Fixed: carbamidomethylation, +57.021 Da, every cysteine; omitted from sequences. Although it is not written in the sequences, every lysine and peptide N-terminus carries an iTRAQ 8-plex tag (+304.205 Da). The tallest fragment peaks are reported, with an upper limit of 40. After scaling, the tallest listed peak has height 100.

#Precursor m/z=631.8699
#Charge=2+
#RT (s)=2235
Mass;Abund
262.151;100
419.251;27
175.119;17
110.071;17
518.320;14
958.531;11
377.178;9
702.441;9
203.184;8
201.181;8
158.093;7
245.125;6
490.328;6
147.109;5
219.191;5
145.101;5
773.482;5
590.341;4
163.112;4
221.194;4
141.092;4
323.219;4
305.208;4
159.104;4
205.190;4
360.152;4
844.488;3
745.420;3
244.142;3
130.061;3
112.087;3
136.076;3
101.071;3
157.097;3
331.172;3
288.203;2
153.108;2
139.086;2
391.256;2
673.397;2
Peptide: NVIAALN[+0.9840]SR
P(correct): 99%
Chemical formula: C47[13C]7H95N16[15N]O17
Theoretical neutral mass: 1261.7297 Da
Precursor error: -3.5 ppm
Cleavages seen: 7 of 8
Neutral mass: 1261.725 Da
Annotation: 112.087 (immonium R-NH3); 158.093 (y1-NH3); 175.119 (y1); 244.142 (y2-H2O); 245.125 (y2-NH3); 262.151 (y2); 360.152 (y3-NH3); 377.178 (y3); 419.251 (b1); 490.328 (a2); 518.320 (b2); 702.441 (b4); 745.420 (y7); 773.482 (b5); 844.488 (y8)

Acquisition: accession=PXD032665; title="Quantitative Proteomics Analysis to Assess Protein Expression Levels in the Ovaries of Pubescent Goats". The specimen is from Capra hircus. Experimental condition: strain: Anhui white goat; material: ovary; itraq mix: prepubertal and pubertal ovaries. Digested with trypsin. Data acquired on Q Exactive HF.